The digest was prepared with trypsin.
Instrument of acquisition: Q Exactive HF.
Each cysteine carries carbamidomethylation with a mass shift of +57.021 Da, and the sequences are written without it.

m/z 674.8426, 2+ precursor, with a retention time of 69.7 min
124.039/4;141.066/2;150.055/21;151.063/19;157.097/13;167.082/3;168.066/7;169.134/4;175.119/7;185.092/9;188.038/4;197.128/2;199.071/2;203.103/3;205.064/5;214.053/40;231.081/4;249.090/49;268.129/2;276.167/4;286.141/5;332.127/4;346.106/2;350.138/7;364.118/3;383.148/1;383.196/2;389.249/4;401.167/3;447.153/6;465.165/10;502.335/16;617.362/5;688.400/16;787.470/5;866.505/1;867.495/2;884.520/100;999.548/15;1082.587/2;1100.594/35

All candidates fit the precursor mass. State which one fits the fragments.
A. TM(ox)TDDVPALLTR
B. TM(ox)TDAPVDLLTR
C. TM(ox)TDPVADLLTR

TM(ox)TDPVADLLTR, candidate C. b and y ion matches: 10 for A, 11 for B and 13 for C.

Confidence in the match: 99%
Interpreted peaks:
internal PV-CO: 169.134
y1: 175.119
b2-CH4SO: 185.092
internal PV: 197.128
b2-H2O: 231.081
b2: 249.090
y2: 276.167
b3-CH4SO: 286.141
b3-H2O: 332.127
internal M(ox)TD-H2O: 346.106
b3: 350.138
internal M(ox)TD: 364.118
y3: 389.249
b4-CH4SO: 401.167
b4-H2O: 447.153
b4: 465.165
y4: 502.335
y5: 617.362
y6: 688.400
y7: 787.470
y8-H2O: 866.505
y8-NH3: 867.495
y8: 884.520
y9: 999.548
y10-H2O: 1082.587
y10: 1100.594